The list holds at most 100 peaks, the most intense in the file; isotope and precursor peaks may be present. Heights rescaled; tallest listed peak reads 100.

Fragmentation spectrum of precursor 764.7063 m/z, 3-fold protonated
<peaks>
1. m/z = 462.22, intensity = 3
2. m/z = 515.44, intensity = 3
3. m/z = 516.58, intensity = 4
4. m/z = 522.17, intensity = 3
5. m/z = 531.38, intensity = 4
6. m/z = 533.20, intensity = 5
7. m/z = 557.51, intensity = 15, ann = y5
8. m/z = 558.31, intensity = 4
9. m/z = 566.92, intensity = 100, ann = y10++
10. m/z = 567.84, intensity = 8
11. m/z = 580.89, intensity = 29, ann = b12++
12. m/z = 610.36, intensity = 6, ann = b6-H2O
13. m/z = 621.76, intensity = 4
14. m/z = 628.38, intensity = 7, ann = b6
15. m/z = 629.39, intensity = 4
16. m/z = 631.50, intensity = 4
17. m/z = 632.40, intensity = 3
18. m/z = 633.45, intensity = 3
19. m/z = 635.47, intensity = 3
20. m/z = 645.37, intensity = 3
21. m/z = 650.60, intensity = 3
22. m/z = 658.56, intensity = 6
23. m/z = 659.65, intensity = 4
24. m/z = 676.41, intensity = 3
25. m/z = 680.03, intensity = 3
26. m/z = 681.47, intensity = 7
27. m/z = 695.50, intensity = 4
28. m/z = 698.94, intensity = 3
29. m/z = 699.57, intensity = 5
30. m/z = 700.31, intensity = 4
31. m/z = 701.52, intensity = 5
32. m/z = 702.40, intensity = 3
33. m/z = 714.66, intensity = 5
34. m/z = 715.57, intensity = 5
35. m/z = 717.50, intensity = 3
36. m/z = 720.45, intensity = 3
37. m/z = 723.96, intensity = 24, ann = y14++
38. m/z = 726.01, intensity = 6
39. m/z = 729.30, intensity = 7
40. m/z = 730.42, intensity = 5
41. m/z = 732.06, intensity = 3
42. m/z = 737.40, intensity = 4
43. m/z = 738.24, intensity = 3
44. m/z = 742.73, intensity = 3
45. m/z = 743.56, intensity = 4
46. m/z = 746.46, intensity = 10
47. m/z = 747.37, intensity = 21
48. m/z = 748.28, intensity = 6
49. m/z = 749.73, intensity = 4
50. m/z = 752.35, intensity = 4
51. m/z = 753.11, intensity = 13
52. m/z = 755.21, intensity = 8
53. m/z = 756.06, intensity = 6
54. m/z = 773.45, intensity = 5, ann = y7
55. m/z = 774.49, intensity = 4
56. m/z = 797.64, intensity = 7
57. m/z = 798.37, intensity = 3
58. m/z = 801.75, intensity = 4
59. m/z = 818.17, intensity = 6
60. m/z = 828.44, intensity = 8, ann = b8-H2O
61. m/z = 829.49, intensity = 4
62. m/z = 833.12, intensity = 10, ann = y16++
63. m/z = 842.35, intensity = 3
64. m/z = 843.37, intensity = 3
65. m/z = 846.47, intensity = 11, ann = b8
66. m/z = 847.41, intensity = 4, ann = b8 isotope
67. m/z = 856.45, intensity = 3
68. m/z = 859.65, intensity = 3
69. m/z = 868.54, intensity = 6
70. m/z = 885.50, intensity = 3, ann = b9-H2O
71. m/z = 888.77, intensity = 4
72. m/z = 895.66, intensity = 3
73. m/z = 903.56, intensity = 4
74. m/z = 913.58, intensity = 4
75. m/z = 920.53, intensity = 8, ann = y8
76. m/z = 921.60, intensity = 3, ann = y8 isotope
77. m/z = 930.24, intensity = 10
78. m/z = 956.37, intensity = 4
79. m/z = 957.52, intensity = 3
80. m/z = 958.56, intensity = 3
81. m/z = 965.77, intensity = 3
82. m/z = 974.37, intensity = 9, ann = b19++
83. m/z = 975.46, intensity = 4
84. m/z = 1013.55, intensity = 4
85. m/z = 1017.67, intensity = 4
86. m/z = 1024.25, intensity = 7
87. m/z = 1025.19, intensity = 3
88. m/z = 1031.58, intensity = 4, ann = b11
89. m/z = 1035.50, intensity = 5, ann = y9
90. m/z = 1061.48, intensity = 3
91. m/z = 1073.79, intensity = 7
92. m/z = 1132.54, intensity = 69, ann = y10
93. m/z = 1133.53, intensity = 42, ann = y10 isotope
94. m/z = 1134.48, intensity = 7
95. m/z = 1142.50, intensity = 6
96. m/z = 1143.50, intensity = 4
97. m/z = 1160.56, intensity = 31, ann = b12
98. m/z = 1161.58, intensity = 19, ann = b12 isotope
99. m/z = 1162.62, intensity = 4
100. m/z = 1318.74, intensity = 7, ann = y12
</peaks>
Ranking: {"EGKDVVAFGAGEPDFDTPDVVK": 0.99}
Modified residues: none | Molecular formula: C102H154N24O36 | Monoisotopic mass: 2291.0958 Da | Share of listed intensity explained: 53% | Cleavages seen: 10 of 21 | Residues the ladder does not order: E1-V6, A7-F8, G9-A10, D16-T17, P18-D19, V20-K22

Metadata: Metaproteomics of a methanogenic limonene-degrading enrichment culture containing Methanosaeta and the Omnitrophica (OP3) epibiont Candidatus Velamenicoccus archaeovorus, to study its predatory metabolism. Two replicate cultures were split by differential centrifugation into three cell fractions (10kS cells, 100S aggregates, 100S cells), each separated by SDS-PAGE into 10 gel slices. Sample conditions: run type: fraction series; organism: Methanosaeta and Candidatus Velamenicoccus archaeovorus (enrichment culture); material: cells; medium: methanogenic medium with limonene as carbon source; extract: 10 000 S pellet (10kS cells); fraction: gel slice 01. Cleavage enzyme: trypsin. Instrument: LTQ Orbitrap Velos; fragmentation: CID. The fragment scans are low resolution (about ±0.5 m/z).